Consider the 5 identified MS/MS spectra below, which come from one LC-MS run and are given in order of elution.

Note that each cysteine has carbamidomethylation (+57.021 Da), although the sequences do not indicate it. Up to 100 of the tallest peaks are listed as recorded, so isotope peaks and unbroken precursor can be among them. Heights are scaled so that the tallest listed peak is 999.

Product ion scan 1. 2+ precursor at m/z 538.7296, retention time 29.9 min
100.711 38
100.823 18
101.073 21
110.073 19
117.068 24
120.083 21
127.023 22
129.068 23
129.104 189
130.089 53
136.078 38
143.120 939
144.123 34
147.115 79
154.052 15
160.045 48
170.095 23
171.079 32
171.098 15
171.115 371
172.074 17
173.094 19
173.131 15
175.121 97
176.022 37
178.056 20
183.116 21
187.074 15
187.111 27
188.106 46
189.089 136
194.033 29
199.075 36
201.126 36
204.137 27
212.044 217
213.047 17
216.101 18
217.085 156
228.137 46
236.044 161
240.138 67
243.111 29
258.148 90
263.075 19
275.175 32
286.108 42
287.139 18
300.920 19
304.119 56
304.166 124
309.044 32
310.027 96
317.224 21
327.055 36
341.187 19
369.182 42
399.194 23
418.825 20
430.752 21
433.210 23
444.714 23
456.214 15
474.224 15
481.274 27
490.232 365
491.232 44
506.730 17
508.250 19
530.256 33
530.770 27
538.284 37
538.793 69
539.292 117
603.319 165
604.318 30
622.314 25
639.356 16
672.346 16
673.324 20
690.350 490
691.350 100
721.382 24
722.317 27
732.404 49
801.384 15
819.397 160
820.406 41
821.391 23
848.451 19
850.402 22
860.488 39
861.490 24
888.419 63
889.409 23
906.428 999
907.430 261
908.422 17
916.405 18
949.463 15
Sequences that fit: {"M[Oxidation]DFNDYQK": 0.90}
Mods: oxidation on M1
Error: +15.4 ppm
Backbone bonds with an ion: 3 of 7
Peak assignments: 120.08: imm F, 130.09: y1-NH3+, 136.08: imm Y, 147.12: y1+, 258.15: y2-NH3+, 263.08: b2+, 275.18: y2+

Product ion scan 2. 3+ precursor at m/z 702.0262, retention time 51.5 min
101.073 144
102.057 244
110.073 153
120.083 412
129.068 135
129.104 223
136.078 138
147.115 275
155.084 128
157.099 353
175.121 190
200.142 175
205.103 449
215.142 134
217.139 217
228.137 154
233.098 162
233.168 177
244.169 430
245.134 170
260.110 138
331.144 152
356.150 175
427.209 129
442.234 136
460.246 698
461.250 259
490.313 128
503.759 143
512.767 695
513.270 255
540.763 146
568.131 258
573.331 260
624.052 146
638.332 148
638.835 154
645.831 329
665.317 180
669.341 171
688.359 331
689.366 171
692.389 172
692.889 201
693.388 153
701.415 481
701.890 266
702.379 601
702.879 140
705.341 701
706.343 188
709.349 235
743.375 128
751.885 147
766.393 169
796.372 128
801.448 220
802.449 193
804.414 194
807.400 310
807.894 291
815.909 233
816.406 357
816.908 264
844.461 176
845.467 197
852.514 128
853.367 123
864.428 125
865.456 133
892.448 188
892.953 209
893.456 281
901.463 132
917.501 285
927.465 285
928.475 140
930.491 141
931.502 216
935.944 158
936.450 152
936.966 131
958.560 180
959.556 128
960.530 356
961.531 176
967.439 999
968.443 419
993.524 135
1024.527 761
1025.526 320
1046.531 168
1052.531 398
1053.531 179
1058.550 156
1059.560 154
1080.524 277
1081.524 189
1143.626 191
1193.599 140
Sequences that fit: {"RFEEFSGNIPGSGALM[Oxidation]TFK": 0.90}
Mods: oxidation on M16
Error: +22.4 ppm
Backbone bonds with an ion: 5 of 18
Peak assignments: 102.06: imm E, 120.08: imm F, 129.10: y1-H2O+, 147.12: y1+, 503.76: y10-H2O++, 512.77: y10++, 513.27: y10++ isotope, 540.76: b9++, 638.33: y5-NH3+, 645.83: y13-H2O++, 766.39: y7-NH3+, 796.37: b6+, 927.47: y9+, 928.48: y9+ isotope, 960.53: y10-CH4SO+, 961.53: y10-CH4SO+ isotope, 967.44: b8+, 968.44: b8+ isotope, 1024.53: y10+, 1025.53: y10+ isotope, 1052.53: parent++, 1080.52: b9+, 1081.52: b9+ isotope

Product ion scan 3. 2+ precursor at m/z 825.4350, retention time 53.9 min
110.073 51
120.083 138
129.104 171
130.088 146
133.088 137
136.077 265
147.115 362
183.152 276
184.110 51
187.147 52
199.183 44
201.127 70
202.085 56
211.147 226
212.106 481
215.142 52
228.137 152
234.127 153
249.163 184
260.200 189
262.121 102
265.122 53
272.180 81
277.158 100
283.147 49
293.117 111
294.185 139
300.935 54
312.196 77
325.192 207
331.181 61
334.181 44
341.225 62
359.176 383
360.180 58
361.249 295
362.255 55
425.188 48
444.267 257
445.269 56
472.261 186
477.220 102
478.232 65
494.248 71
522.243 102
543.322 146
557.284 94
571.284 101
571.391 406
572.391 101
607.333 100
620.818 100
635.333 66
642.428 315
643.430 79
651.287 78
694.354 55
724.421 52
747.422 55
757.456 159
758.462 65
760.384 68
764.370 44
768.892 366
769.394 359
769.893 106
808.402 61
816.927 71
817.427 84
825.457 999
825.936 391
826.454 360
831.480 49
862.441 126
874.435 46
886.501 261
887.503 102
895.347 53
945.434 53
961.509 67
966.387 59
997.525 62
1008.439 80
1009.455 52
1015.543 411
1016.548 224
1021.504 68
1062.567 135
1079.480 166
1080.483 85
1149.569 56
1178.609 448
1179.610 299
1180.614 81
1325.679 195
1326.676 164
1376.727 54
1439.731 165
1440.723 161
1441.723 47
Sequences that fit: {"LPNFYEEDAPITIK": 0.99}
Mods: none
Error: +12.5 ppm
Backbone bonds with an ion: 12 of 13
Protein: Rqc2 homolog RqcH (rqcH, A0A2R8A0A1)
Residues: 348-361
Peak assignments: 120.08: imm F, 129.10: y1-H2O+, 130.09: y1-NH3+, 136.08: imm Y, 147.12: y1+, 183.15: a2+, 184.11: int PN-CO, 187.15: int IT-CO, 211.15: b2+, 212.11: int PN, 215.14: int IT, 234.13: int NF-CO, 260.20: y2+, 262.12: int NF, 265.12: int YE-CO, 293.12: int YE, 294.19: int PIT-H2O, 312.20: int PIT, 325.19: b3+, 359.18: int PNF, 360.18: int PNF isotope, 361.25: y3+, 362.26: y3+ isotope, 425.19: int NFY, 444.27: a4+, 445.27: a4+ isotope, 472.26: b4+, 522.24: int PNFY, 571.39: y5+, 572.39: y5+ isotope, 607.33: a5+, 635.33: b5+, 642.43: y6+, 643.43: y6+ isotope, 651.29: int PNFYE, 757.46: y7+, 758.46: y7+ isotope, 760.38: y13-NH3++, 764.37: b6+, 768.89: y13++, 769.39: y13++ isotope, 769.89: y13++ 2nd isotope, 816.93: parent-NH3++, 817.43: parent-NH3++ isotope, 886.50: y8+, 887.50: y8+ isotope, 997.53: y9-H2O+, 1008.44: b8+, 1015.54: y9+, 1016.55: y9+ isotope, 1079.48: b9+, 1080.48: b9+ isotope, 1178.61: y10+, 1179.61: y10+ isotope, 1180.61: y10+ 2nd isotope, 1325.68: y11+, 1326.68: y11+ isotope, 1439.73: y12+, 1440.72: y12+ isotope, 1441.72: y12+ 2nd isotope

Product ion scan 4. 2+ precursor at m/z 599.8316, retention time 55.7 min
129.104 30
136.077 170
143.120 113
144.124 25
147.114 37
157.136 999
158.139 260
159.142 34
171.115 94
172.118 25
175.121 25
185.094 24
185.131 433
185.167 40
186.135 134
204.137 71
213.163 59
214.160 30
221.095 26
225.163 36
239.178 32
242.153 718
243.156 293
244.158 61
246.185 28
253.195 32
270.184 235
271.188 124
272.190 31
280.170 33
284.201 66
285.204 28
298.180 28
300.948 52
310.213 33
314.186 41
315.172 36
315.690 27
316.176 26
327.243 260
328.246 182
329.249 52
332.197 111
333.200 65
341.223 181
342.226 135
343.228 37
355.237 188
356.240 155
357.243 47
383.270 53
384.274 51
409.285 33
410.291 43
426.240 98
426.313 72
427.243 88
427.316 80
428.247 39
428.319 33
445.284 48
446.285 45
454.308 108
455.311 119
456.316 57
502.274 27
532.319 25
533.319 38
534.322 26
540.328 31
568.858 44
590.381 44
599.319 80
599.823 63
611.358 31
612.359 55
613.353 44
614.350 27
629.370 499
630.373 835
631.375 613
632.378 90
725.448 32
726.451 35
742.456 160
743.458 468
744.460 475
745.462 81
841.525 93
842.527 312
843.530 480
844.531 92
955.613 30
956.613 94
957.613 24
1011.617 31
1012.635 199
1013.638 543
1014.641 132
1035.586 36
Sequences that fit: {"YGYDLLIDVK": 0.90}
Mods: none
Error: +17.1 ppm
Backbone bonds with an ion: 4 of 9
Peak assignments: 129.10: y1-H2O+, 136.08: imm Y, 147.11: y1+, 221.10: b2+, 246.19: y2+, 1035.59: y9+
Another precursor seems to contribute: AIGLVLPSLQGK/2 at m/z 598.38, with 185.13: b2+, 204.14: y2+, 242.15: b3+, 332.20: y3+, 355.24: b4+, 445.28: y4+, 454.31: b5+, 532.32: y5+, 629.37: y6+, 742.46: y7+, 841.53: y8+

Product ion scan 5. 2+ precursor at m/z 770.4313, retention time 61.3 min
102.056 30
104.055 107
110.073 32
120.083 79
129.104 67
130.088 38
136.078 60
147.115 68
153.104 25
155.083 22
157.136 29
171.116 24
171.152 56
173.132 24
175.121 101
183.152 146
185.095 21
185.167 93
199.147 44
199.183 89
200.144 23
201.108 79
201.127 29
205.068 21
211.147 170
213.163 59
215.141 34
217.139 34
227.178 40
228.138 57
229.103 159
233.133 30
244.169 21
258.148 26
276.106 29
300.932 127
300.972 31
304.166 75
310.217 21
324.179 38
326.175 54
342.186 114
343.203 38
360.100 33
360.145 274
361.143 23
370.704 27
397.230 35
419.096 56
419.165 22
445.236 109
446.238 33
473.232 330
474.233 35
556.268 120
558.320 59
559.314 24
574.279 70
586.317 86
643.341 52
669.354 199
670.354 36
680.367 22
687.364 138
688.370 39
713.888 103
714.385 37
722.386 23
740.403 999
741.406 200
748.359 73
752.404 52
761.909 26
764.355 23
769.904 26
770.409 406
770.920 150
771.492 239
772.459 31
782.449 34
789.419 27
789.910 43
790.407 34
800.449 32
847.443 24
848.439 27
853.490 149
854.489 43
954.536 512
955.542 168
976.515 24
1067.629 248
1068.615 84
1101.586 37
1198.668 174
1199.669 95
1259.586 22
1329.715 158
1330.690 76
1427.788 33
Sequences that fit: {"IPMMITLPPLEER": 0.99}
Mods: none
Error: +18.2 ppm
Backbone bonds with an ion: 10 of 12
Peak assignments: 102.06: imm E, 104.06: imm M, 175.12: y1+, 183.15: a2+, 201.11: int PM-CO, 211.15: b2+, 215.14: int IT, 229.10: int PM, 304.17: y2+, 324.18: b3-H2O+, 342.19: b3+, 360.15: int PMM, 370.70: y6++, 445.24: a4+, 446.24: a4+ isotope, 473.23: b4+, 474.23: b4+ isotope, 558.32: a5+, 574.28: int PMMIT, 586.32: b5+, 643.34: y5+, 669.35: b6-H2O+, 670.35: b6-H2O+ isotope, 687.36: b6+, 688.37: b6+ isotope, 713.89: y12++, 714.39: y12++ isotope, 722.39: y6-H2O+, 740.40: y6+, 741.41: y6+ isotope, 761.91: parent-NH3++, 772.46: a7+, 782.45: b7-H2O+, 800.45: b7+, 853.49: y7+, 854.49: y7+ isotope, 954.54: y8+, 955.54: y8+ isotope, 1067.63: y9+, 1198.67: y10+, 1199.67: y10+ isotope, 1329.72: y11+

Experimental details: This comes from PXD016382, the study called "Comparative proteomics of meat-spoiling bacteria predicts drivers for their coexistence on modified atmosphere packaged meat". Experimental condition: material: bacterial cells; medium: meat simulation medium; time: exponential growth phase. The digest was prepared with trypsin. Setup: Q Exactive HF-X, HCD.